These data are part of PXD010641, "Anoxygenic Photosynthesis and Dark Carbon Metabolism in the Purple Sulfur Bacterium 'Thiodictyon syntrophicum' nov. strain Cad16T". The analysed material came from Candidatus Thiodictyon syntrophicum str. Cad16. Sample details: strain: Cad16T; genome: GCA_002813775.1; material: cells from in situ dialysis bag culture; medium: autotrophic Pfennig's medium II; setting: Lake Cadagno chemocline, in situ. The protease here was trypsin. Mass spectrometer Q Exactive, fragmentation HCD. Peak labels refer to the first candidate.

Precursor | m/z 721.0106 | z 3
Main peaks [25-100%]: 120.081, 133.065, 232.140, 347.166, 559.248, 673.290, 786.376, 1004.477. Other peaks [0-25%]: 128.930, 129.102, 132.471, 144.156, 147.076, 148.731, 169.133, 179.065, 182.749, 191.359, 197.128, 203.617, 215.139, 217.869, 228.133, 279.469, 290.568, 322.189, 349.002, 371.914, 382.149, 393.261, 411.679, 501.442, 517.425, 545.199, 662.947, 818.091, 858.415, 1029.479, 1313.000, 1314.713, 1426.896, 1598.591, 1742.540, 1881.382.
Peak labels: 232.140 (y2+); 347.166 (y3+); 559.248 (y5+); 673.290 (y6+); 786.376 (y7+); 1004.477 (y9+); 1029.479 (b11+); 215.139 (a2+); 228.133 (internal VQ); 120.081 (F immonium)
Proposed peptide: EIGVDTGGSNVQFAINPDDGR - highly likely, 90%
Modifications: none | Monoisotopic mass: 2160.0083 Da | Mass error: +0.8 ppm | Explained intensity: 43% | Bond coverage: 7 of 20 | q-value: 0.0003 | Protein: Carbamoyl phosphate synthase large chain (carB, A0A2K8UCS8)